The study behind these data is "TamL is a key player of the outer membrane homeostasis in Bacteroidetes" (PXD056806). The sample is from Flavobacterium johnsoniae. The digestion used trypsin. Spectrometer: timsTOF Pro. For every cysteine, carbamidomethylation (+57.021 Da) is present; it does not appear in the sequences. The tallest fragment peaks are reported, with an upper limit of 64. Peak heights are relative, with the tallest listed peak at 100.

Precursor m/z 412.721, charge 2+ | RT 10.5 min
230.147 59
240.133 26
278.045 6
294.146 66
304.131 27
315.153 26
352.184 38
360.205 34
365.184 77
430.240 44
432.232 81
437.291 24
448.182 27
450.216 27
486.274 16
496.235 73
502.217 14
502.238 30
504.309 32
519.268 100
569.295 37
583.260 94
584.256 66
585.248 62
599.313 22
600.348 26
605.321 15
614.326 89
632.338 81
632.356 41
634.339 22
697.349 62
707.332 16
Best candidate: KISMAM(ox)K (confidence 0.95)
Chemical formula: C34H65N9O10S2
Share of listed intensity explained: 21%
Bonds covered: 4 of 6
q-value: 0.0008
Organism: Flavobacterium johnsoniae
Peak labels: y5 (583.26) | y3 (365.18) | y4 (496.24) | y2 (294.15)